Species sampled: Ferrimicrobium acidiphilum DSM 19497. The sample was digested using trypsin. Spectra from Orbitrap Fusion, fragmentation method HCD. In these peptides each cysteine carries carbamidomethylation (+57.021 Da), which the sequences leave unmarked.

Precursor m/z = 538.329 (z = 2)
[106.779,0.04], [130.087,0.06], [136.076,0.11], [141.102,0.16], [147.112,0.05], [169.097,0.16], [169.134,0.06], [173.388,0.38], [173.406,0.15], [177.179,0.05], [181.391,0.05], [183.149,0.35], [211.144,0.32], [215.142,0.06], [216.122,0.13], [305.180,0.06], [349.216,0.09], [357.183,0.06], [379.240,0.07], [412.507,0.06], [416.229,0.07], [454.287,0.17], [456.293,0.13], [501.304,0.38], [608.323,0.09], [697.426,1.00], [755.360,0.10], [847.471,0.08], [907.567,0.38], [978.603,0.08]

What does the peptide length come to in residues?
11 residues in total.

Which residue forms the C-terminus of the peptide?
K = lysine.

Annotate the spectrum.
y1-NH3 = 130.087, a2 = 141.102, y1 = 147.112, b2 = 169.097, int PL-CO = 183.149, int PL = 211.144, y3 = 305.180, y7^2 = 349.216, b4 = 379.240, y9^2 = 454.287, y5 = 501.304, y7 = 697.426, y9 = 907.567, y10 = 978.603

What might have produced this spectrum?
PAPLPVPVTGK
Probability correct: 99%
Also possible: nothing close

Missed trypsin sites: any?
It has none.